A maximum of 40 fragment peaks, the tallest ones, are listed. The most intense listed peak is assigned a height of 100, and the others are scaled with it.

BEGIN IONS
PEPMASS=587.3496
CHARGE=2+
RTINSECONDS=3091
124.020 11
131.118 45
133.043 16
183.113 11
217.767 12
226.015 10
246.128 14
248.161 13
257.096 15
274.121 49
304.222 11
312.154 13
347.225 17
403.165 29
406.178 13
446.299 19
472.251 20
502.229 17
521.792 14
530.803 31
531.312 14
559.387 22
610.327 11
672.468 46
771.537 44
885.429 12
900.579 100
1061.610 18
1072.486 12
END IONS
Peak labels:
| m/z | ion |
|---|---|
| 248.161 | y2 |
| 347.225 | y3 |
| 446.299 | y4 |
| 559.387 | y5 |
| 672.468 | y6 |
| 771.537 | y7 |
| 900.579 | y8 |
| 530.803 | y9++ |
| 274.121 | b2 |
| 403.165 | b3 |
| 502.229 | b4 |
| 246.128 | a2 |
| 133.043 | immonium C(cam) |
Candidate: LC[Carbamidomethyl]EVLLVVTK
Match probability: 0.99
PTMs: carbamidomethylation on C2; Precursor error: +0.7 ppm; Bonds covered: 8 of 9; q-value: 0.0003; Peptide ends: one end was not made by the enzyme; Order not shown by the fragments: T9-K10

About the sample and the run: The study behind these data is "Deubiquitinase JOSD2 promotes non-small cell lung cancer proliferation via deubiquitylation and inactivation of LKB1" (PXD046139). The sample analysed here came from Homo sapiens. Conditions of this sample: material: cell lysate affinity pull-down. Enzymatic digestion was performed using trypsin. Data were collected with HCD fragmentation on Q Exactive Plus.